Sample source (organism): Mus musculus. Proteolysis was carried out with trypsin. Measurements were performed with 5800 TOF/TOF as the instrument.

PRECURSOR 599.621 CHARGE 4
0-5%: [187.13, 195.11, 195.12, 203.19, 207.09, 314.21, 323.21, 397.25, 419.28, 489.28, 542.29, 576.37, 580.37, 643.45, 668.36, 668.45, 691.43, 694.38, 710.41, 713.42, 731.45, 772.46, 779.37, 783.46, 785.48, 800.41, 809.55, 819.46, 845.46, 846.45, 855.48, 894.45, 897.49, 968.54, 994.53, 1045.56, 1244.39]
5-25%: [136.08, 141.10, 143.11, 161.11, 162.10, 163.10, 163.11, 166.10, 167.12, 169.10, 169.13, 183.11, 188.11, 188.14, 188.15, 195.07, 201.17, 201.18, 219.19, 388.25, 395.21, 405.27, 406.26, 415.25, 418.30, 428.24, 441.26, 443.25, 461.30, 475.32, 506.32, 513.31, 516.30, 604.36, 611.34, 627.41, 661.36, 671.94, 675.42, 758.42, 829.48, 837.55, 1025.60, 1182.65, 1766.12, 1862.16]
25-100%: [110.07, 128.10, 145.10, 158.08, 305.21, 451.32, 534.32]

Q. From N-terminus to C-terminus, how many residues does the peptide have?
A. 14 residues.

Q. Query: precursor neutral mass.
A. With 1.00728 as the proton mass, (m/z − 1.00728) × 4 = 2394.455 Da.

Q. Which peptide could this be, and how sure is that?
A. [+304.2054]-TQPPPK[+304.2054]LPVGPSHK[+304.2054]
Match probability: 99%

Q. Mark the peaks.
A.
451.32: y1
675.42: y3
772.46: y4
829.48: y5
415.25: y5^2+
1025.60: y7
513.31: y7^2+
1862.16: y12
406.26: b1
534.32: b2
516.30: b2-H2O
710.41: b4-H2O
506.32: a2
837.55: int PPPK[+304.2054]L
110.07: immonium H
305.21: whole tag

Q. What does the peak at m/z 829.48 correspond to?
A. The ion y5 gives the peak at m/z 829.48; it corresponds to the last 5 residues (GPSHK), charge 1+.

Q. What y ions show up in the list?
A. y1, y3, y4, y5, y7 and y12.

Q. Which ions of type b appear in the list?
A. b1 and b2.